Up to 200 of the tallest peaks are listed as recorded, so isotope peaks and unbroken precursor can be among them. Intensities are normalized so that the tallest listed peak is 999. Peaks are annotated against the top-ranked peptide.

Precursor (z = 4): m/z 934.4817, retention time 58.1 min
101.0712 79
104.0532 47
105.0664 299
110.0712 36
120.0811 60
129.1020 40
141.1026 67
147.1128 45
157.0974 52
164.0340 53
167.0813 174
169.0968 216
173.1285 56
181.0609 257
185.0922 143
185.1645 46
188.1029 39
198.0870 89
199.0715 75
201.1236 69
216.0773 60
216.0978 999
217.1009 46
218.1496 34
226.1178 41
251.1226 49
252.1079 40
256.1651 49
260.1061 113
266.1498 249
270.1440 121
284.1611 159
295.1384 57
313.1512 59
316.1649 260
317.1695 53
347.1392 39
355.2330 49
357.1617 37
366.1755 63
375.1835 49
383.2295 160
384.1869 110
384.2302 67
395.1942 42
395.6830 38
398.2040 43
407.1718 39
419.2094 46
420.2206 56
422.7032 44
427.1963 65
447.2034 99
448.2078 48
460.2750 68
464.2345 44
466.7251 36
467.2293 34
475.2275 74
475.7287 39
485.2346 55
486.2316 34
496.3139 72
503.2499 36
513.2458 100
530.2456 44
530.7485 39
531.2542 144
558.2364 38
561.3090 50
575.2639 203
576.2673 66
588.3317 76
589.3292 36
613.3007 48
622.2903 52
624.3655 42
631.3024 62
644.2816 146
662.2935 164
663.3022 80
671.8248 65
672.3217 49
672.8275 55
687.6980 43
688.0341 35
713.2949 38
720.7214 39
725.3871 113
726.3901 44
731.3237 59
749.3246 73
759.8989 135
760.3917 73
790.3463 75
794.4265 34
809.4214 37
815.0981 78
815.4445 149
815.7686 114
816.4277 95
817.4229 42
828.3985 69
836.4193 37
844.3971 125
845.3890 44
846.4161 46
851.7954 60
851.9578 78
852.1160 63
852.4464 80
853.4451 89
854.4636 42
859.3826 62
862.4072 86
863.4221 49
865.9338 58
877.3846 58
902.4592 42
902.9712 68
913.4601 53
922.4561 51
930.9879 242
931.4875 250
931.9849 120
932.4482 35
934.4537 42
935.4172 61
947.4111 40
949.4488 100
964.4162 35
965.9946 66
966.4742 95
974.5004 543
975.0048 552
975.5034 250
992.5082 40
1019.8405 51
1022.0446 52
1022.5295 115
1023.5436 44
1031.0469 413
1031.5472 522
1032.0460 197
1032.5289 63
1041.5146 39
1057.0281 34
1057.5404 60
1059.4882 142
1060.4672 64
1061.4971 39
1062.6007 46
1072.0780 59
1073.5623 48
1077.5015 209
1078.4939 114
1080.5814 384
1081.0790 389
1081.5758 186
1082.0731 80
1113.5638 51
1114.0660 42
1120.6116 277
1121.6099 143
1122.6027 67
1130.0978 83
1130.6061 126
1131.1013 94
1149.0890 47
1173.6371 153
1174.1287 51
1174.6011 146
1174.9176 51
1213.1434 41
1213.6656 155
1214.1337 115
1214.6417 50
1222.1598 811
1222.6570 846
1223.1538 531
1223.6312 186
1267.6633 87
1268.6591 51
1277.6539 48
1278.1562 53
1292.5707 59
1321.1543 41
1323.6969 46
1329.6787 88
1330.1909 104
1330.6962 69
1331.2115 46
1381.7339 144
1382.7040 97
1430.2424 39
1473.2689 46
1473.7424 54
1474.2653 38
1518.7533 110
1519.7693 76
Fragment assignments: 147.1128 [y(1)] | 218.1496 [y(2)] | 460.2750 [y(4)] | 588.3317 [y(5)] | 725.3871 [y(6)] | 853.4451 [y(7)] | 1120.6116 [y(10)] | 1267.6633 [y(11)] | 1381.7339 [y(12)] | 1518.7533 [y(13)] | 759.8989 [y(13)^2+] | 816.4277 [y(14)^2+] | 851.9578 [y(15)^2+] | 902.4592 [y(16)^2+] | 930.9879 [y(17)^2+] | 974.5004 [y(18)^2+] | 1031.0469 [y(19)^2+] | 687.6980 [y(19)^3+] | 1080.5814 [y(20)^2+] | 720.7214 [y(20)^3+] | 1130.0978 [y(21)^2+] | 1173.6371 [y(22)^2+] | 1222.1598 [y(23)^2+] | 815.0981 [y(23)^3+] | 1329.6787 [y(25)^2+] | 1473.2689 [y(28)^2+] | 216.0978 [b(2)] | 313.1512 [b(3)] | 384.1869 [b(4)] | 531.2542 [b(5)] | 662.2935 [b(6)] | 790.3463 [b(7)] | 877.3846 [b(8)] | 964.4162 [b(9)] | 1077.5015 [b(10)] | 1292.5707 [b(12)] | 129.1020 [y(1)-18] | 201.1236 [y(2)-17] | 836.4193 [y(7)-17] | 922.4561 [y(17)-17^2+] | 965.9946 [y(18)-17^2+] | 1022.0446 [y(19)-18^2+] | 1022.5295 [y(19)-17^2+] | 1072.0780 [y(20)-17^2+] | 1213.1434 [y(23)-18^2+] | 1213.6656 [y(23)-17^2+] | 1277.6539 [y(24)-17^2+] | 198.0870 [b(2)-18] | 199.0715 [b(2)-17] | 295.1384 [b(3)-18] | 366.1755 [b(4)-18] | 513.2458 [b(5)-18] | 644.2816 [b(6)-18] | 859.3826 [b(8)-18] | 1059.4882 [b(10)-18] | 1060.4672 [b(10)-17] | 188.1029 [a(2)] | 141.1026 [PA-28 internal] | 157.0974 [PS-28 internal] | 167.0813 [PS-18 internal] | 169.0968 [PA internal] | 185.0922 [PS internal] | 226.1178 [QP internal] | 252.1079 [HN internal] | 260.1061 [MQ internal] | 266.1498 [PSV-18 internal] | 284.1611 [PSV internal] | 316.1649 [PAF internal] | 347.1392 [MQS internal] | 375.1835 [SSLS internal] | 383.2295 [PSVV internal] | 407.1718 [FMQ internal] | 447.2034 [PAFM internal] | 496.3139 [PSVVL internal] | 575.2639 [PAFMQ internal] | 101.0712 [imm(Q)] | 104.0532 [imm(M)] | 110.0712 [imm(H)] | 120.0811 [imm(F)] | 217.1009 [b(2) 13C] | 317.1695 [PAF internal 13C] | 384.2302 [PSVV internal 13C] | 448.2078 [PAFM internal 13C] | 576.2673 [PAFMQ internal 13C] | 663.3022 [b(6) 13C] | 688.0341 [y(19)^3+ 13C] | 726.3901 [y(6) 13C] | 931.4875 [y(17)^2+ 13C] | 931.9849 [y(17)^2+ 13C2] | 975.0048 [y(18)^2+ 13C] | 975.5034 [y(18)^2+ 13C2] | 1031.5472 [y(19)^2+ 13C] | 1032.0460 [y(19)^2+ 13C2] | 1081.0790 [y(20)^2+ 13C] | 1081.5758 [y(20)^2+ 13C2] | 1082.0731 [y(20)^2+ 13C3] | 1121.6099 [y(10) 13C] | 1130.6061 [y(21)^2+ 13C] | 1131.1013 [y(21)^2+ 13C2] | 1174.1287 [y(22)^2+ 13C] | 1222.6570 [y(23)^2+ 13C] | 1223.1538 [y(23)^2+ 13C2] | 1268.6591 [y(11) 13C] | 1278.1562 [y(24)-17^2+ 13C] | 1330.1909 [y(25)^2+ 13C] | 1330.6962 [y(25)^2+ 13C2] | 1519.7693 [y(13) 13C]
What it could be:
  SQPAFMQSSLSQPSVVLSGTAIHNFPAVQHQELAK, probability 0.99
PTMs: none
Chemical formula: C165H260N46O51S
Error: +2.4 ppm
Protein match: Protein PRRC2C (Prrc2c, Q3TLH4)
Position in protein: 2421-2455
Taxon: Mus musculus
Measured neutral mass: 3733.898 Da

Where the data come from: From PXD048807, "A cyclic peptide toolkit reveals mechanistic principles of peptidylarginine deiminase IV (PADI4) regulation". The sample material stems from Mus musculus. The sample: strain: E14 mouse embryonic stem cells; material: cell lysate; genotype: stable expression of human PADI4; extract: cyclic peptide pull-down. Enzyme used for proteolysis: trypsin. Instrument and fragmentation method: Q Exactive, HCD.